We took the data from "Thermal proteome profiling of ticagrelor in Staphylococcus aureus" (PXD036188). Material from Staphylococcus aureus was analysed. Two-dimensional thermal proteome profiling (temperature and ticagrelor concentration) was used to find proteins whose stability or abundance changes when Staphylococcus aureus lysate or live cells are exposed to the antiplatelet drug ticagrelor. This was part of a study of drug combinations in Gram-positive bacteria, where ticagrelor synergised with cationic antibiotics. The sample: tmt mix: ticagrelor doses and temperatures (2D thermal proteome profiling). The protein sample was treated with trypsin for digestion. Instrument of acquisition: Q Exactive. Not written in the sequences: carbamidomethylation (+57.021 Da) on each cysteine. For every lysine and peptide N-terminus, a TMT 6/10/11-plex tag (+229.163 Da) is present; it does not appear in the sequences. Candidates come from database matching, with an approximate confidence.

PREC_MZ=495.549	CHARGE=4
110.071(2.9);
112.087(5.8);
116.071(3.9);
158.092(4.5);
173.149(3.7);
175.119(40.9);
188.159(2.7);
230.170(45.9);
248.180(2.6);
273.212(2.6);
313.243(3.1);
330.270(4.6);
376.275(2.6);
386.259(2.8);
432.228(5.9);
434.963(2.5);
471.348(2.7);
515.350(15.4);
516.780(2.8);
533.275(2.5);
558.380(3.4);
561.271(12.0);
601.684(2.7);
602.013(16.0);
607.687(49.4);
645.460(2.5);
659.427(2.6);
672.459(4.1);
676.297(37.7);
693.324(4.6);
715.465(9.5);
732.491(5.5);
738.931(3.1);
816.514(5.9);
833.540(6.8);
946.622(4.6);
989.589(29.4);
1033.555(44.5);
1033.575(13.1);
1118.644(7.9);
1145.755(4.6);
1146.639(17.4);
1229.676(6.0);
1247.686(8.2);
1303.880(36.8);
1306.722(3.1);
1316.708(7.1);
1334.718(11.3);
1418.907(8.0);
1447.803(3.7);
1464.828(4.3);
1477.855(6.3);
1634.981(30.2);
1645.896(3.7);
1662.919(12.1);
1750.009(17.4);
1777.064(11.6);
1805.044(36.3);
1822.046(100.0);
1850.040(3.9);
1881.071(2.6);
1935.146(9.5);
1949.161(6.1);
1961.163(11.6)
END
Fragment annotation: 175.119 y1 +R; 645.460 y3 +IK; 732.491 y4 +S; 833.540 y5 +T; 946.622 y6 +L; 1303.880 y7 +K; 1418.907 y8 +D; 1634.981 y10 +SE; 432.228 b2 +DS; 561.271 b3 +E; 676.297 b4 +D; 1033.555 b5 +K; 1146.639 b6 +L; 1247.686 b7 +T; 1334.718 b8 +S; 1447.803 b9 +I; 1805.044 b10 +K; 158.092 y1-NH3; 515.350 y2-NH3; 715.465 y4-NH3; 816.514 y5-NH3; 1229.676 b7-H2O; 1316.708 b8-H2O; 533.275 a3; 1118.644 a6; 1306.722 a8; 1777.064 a10; 471.348 KL internal; 558.380 SIK internal; 659.427 KLTS internal; 112.087 imm R-NH3; 230.170 cleaved tag
Match: DSEDKLTSIKR - 99%
Modified residues: only the fixed ones | Calculated monoisotopic mass: 1978.1667 Da | Bonds covered: 10 of 10 | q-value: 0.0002 | Precursor neutral mass: 1978.167 Da | Residues whose order the peaks leave open: none